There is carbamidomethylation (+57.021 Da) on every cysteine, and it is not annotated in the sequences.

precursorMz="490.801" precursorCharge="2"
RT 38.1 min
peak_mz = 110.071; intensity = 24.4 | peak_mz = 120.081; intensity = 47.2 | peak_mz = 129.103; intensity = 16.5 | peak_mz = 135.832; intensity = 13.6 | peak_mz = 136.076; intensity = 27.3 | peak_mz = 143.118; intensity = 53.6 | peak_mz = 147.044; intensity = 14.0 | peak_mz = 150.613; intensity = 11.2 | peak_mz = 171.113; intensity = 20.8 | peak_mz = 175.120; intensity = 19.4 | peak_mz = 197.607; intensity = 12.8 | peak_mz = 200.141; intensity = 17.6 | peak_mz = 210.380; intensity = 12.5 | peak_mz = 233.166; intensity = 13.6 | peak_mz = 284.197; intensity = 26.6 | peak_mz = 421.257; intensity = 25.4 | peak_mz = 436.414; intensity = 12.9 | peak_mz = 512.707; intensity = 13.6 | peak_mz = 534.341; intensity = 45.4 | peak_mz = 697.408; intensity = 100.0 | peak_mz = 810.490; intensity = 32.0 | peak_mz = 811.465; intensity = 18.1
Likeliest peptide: GLIYIFVR
Reliability: 0.99
Mods: none
Molecular formula: C49H77N11O10
Calculated mass: 979.5855 Da
Measured neutral mass: 979.587 Da
Residues whose order the peaks leave open: G1-L2, F6-V7
Interpreted peaks:
ion	m/z
y5	697.408
a2	143.118
imm. F	120.081
y4	534.341
y6	810.490
imm. Y	136.076
b3	284.197
y3	421.257
b2	171.113
y1	175.120

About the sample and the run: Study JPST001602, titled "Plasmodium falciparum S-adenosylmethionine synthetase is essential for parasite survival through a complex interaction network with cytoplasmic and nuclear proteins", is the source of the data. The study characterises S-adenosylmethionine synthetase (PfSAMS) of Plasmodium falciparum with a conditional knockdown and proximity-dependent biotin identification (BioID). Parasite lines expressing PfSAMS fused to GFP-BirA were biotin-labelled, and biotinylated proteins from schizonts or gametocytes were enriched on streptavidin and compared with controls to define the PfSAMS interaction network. Conditions of this sample: organism: Plasmodium falciparum; strain: NF54; extract: streptavidin pull-down of biotinylated proteins; method: nanoLC-MS/MS Orbitrap Exploris 480 DDA positive mode. Digested with trypsin. Fragmented by HCD.